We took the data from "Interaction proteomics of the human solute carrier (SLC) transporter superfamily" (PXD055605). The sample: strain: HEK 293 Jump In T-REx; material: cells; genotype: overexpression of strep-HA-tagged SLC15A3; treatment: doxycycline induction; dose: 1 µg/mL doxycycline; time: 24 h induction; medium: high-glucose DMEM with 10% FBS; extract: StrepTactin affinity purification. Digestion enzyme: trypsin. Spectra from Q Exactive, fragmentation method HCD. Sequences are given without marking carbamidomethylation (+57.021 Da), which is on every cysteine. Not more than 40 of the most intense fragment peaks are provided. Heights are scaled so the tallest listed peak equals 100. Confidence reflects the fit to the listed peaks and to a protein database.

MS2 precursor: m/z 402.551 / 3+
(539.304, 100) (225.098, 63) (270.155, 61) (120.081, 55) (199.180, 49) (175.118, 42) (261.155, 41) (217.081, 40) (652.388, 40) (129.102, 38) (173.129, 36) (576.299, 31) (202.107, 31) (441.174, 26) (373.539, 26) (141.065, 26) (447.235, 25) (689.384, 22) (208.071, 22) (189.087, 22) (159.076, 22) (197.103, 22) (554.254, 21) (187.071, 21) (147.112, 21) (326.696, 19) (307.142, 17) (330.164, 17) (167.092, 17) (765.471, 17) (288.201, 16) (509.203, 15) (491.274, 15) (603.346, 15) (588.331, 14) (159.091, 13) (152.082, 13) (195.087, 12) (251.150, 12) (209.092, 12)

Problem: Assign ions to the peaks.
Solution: y4+ 539.304 | b2+ 225.098 | y4++ 270.155 | y1+ 175.118 | y5+ 652.388 | b4+ 441.174 | y9+++ 373.539 | a2+ 197.103 | b5+ 554.254 | y5++ 326.696 | internal SEL 330.164 | y6+ 765.471 | y2+ 288.201 | y8++ 491.274

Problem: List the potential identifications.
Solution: SHSELIHNLR 99%